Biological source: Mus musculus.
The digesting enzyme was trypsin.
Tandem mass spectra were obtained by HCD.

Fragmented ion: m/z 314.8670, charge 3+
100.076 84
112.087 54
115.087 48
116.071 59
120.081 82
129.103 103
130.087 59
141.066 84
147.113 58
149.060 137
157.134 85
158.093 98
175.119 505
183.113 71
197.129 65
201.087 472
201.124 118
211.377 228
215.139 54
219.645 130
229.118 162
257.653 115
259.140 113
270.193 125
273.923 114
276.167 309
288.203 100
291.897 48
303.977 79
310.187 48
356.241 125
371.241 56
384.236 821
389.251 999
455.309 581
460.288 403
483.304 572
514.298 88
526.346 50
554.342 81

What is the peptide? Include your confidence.
1. RLNVALTR, secure

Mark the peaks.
[(112.087, "imm R-17"), (158.093, "y(1)-17"), (175.119, "y(1)"), (197.129, "int(LT-18)"), (215.139, "int(LT)"), (259.140, "y(2)-17"), (270.193, "b(2)"), (276.167, "y(2)"), (356.241, "a(3)"), (371.241, "y(3)-18"), (384.236, "b(3)"), (389.251, "y(3)"), (455.309, "a(4)"), (460.288, "y(4)"), (483.304, "b(4)"), (526.346, "a(5)"), (554.342, "b(5)")]

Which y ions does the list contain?
y1, y2, y3 and y4.

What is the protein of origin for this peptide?
DNA replication ATP-dependent helicase/nuclease DNA2 (Dna2, Q6ZQJ5), residues 1001 to 1008; number of other genes with the same peptide: 1.

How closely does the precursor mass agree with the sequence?
Theoretical m/z 314.8663; mass error +2.2 ppm.

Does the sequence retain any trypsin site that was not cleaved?
Number missed: 1, directly after R1.